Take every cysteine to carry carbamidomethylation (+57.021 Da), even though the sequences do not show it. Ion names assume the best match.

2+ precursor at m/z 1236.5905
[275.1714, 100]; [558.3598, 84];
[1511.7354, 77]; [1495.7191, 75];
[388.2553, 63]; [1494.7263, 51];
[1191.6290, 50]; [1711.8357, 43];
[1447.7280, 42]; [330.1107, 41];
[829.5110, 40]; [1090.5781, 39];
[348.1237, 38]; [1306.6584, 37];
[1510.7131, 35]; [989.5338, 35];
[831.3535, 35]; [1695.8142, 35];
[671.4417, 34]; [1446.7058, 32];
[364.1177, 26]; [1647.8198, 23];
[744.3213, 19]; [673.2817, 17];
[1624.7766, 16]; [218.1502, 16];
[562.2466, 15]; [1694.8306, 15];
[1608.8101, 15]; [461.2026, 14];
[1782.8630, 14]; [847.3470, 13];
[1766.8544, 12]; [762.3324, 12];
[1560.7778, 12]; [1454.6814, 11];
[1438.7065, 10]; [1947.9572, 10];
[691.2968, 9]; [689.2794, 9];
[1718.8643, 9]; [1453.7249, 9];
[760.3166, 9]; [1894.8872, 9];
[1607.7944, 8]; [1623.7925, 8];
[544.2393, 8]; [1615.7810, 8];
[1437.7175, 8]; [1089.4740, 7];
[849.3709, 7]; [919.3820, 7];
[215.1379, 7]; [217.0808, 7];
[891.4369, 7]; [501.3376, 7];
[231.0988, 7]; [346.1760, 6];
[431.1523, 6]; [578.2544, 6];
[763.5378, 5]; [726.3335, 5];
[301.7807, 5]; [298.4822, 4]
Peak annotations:
218.1502,y2 +AK
275.1714,y3 +G
388.2553,y4 +I
501.3376,y5 +L
558.3598,y6 +G
671.4417,y7 +L
829.5110,y9 +GT
989.5338,y10 +C
1090.5781,y11 +T
1191.6290,y12 +T
1306.6584,y13 +D
1453.7249,y14 +M[Oxidation]
1510.7131,y15 +G
1623.7925,y16 +L
891.4369,y18²⁺ +AS
217.0808,b2 +DT
348.1237,b3 +M
461.2026,b4 +L
562.2466,b5 +T
691.2968,b6 +E
762.3324,b7 +A
849.3709,b8 +S
1947.9572,y20-CH4SO
330.1107,b3-H2O
544.2393,b5-H2O
673.2817,b6-H2O
744.3213,b7-H2O
831.3535,b8-H2O
215.1379,int(LT)
231.0988,int(TE)
346.1760,int(TML)
364.1177,int(M[Oxidation]DT)
What it could be:
1. DTMLTEASLGM[Oxidation]DTTCGTLGLIGAK	confident
Modified residues: oxidation on M11 | Formula: C101H174N26O39S3 | Error: +2.9 ppm | Share of listed intensity explained: 58% | Bonds covered: 20 of 23 | Protein: Amidase domain-containing protein (SMACR_07005, A0A8S8ZT19) | Location: 165-188 | Organism: Sordaria macrospora | Residues whose order the peaks leave open: D1-T2, G16-T17, A23-K24

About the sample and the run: Origin (species): Sordaria macrospora. Sample conditions: strain: R19027 (wild type); genotype: wild type; genome: PRJNA391581; material: mycelium; time: 7 days; medium: BMM liquid medium; method: trypsin digestion, pH 8. Digestion of the proteins employed trypsin.